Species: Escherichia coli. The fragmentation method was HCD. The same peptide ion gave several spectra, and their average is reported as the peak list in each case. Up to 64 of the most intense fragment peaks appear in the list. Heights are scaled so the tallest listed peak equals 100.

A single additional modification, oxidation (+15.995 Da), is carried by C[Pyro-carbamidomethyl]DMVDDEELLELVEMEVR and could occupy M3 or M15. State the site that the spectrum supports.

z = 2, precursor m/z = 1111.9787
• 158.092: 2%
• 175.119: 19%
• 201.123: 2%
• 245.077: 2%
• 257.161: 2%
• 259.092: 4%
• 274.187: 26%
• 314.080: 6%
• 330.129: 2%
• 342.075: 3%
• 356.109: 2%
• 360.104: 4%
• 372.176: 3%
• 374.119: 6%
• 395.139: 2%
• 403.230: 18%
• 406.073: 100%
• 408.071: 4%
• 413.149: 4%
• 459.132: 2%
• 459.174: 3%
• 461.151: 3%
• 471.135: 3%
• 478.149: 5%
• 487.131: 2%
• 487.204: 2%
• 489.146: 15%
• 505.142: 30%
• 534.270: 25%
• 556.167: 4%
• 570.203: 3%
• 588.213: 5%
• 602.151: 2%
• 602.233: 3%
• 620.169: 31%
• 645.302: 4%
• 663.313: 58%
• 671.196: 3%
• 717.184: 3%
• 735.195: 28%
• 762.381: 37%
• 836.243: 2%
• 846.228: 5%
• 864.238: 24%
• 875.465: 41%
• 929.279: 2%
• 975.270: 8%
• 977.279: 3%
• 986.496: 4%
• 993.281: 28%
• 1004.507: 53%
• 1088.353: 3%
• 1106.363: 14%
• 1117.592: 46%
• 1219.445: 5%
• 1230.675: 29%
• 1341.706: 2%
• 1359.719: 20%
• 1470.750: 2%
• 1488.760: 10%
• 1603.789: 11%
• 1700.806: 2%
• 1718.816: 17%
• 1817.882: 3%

The site turns out to be M3: C[Pyro-carbamidomethyl]DM[Oxidation]VDDEELLELVEMEVR. Ion evidence (b3 at 406.073, y5 at 663.313 and y8 at 1004.507) fits M3, not M15.

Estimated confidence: 99%
Peaks accounted for:
406.073  b3
663.313  y5
1004.507  y8
1117.592  y9
875.465  y7
762.381  y6
620.169  b5
505.142  b4
1230.675  y10
993.281  b8
735.195  b6
274.187  y2
534.270  y4
864.238  b7
1359.719  y11
175.119  y1
403.230  y3
1718.816  y14
489.146  internal DDEE
1106.363  b9
1603.789  y13
1488.760  y12
975.270  b8-H2O
374.119  internal DEE
1219.445  b10
846.228  b7-H2O
986.496  y8-H2O
259.092  internal EE
360.104  internal DDE
645.302  y5-H2O
556.167  b5-CH4SO
671.196  b6-CH4SO
717.184  b6-H2O
1088.353  b9-H2O
372.176  internal EEL
459.174  internal VDDE
342.075  b3-CH4SO
1817.882  y15
1341.706  y11-H2O
1470.750  y12-H2O
245.077  internal DE
487.204  internal DEEL
487.131  b4-H2O
929.279  b8-CH4SO
1700.806  y14-H2O
330.129  internal VDD
257.161  y2-NH3
158.092  y1-NH3
836.243  a7
356.109  internal DEE-H2O